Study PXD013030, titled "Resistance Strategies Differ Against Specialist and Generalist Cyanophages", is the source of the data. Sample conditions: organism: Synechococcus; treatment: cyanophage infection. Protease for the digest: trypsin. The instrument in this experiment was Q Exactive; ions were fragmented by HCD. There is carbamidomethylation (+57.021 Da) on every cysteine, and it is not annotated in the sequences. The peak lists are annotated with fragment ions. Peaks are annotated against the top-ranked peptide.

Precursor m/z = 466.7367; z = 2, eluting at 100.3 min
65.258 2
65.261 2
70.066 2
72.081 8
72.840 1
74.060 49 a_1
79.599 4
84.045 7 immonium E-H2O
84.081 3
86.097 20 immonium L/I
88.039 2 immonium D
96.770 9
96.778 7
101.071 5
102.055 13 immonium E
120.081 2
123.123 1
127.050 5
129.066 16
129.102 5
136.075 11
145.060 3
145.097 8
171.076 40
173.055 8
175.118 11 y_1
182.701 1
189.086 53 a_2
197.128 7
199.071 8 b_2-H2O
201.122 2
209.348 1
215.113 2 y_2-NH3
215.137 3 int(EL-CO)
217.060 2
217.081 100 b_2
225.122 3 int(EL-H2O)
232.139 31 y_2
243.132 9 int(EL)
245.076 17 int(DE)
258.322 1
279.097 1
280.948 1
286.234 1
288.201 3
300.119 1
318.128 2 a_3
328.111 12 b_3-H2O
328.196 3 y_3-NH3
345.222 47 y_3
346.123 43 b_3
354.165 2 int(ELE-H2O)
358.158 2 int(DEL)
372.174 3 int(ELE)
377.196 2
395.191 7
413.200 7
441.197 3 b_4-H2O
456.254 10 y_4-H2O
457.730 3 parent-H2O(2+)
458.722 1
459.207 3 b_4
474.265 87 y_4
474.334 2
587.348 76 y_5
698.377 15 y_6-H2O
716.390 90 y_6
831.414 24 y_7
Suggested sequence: TDELEIGR, 99%
Mods: none | Monoisotopic mass: 931.4611 Da | Intensity explained: 80% | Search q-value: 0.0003 | Precursor neutral mass: 931.459 Da | Order not fixed by the main ion series: none